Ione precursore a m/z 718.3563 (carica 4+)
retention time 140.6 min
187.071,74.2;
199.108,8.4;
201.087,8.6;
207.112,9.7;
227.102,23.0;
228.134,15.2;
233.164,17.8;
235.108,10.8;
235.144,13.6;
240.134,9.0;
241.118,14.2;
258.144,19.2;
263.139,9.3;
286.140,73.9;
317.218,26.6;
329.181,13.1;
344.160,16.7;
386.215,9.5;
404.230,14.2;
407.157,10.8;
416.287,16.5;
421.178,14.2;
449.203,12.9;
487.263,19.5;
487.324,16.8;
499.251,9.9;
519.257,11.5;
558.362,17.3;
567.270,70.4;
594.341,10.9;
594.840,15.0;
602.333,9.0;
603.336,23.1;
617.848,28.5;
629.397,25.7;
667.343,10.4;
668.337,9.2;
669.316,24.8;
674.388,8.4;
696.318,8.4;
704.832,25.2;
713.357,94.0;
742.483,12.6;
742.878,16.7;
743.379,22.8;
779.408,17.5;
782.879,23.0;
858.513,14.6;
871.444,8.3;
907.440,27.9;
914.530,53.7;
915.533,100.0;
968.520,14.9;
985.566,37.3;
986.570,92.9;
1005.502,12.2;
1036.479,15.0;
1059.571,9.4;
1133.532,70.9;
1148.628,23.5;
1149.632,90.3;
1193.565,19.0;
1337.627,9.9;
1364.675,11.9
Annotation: 386.215 (y3 +PNR); 487.263 (y4 +T); 713.357 (y6 +PE); 907.440 (y8 +GH); 1036.479 (y9 +E); 1133.532 (y10 +P); 567.270 (y10++); 1337.627 (y12 +GF); 669.316 (y12++); 704.832 (y13++ +A); 782.879 (y15++ +GV); 779.408 (b6); 1005.502 (b8 +PE); 1193.565 (b10 +MG); 233.164 (a2); 228.134 (internal GIG); 519.257 (internal KENF)
Assignment: FIKENFPEMGIGVAGFPEGHPETPNR (0.90)
Mods: none
Formula: C130H192N34O38S
Calculated monoisotopic mass: 2869.3857 Da
Error: +3.6 ppm
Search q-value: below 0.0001
Observed mass: 2869.396 Da
Probably mixed in: DAVYAGDIAAAVGLK [z=2] - 187.071 (b2); 286.140 (b3); 317.218 (y3); 416.287 (y4); 449.203 (b4); 487.324 (y5); 558.362 (y6); 629.397 (y7); 742.483 (y8); 914.530 (y10); 985.566 (y11); 1148.628 (y12)

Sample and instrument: Taxon: Chlorobaculum tepidum TLS. Experimental condition: material: whole cell lysate; time: 20 hours post incubation. Enzyme: trypsin. Peptide fragmentation: HCD.